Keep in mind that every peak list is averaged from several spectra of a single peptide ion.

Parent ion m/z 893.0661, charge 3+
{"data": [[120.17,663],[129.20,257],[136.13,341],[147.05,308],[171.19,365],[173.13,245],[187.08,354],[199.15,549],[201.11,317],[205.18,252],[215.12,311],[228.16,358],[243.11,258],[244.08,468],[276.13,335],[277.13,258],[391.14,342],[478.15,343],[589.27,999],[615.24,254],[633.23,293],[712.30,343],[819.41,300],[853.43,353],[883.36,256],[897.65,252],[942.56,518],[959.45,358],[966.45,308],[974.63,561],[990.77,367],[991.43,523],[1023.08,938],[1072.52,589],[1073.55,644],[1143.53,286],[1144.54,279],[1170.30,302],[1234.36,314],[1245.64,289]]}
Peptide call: DAGFELPPPGEYAVGM(ox)FFM(ox)PTDEK
Probability: 90%
Matched intensity: 47%
Fragment ions: 120.17 immonium F, 129.20 y1-H2O, 136.13 immonium Y, 147.05 y1, 187.08 b2, 244.08 b3, 276.13 y2, 391.14 y3 or b4, 589.27 y5, 615.24 b6-H2O, 633.23 b6, 712.30 b7-H2O, 883.36 y7, 897.65 b17 2+, 974.63 y17 2+, 1023.08 y18 2+, 1234.36 y10

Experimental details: Sample from Zea mays. How were the ions fragmented? By HCD. Fragments were measured at unit resolution, so match them within 0.5 m/z.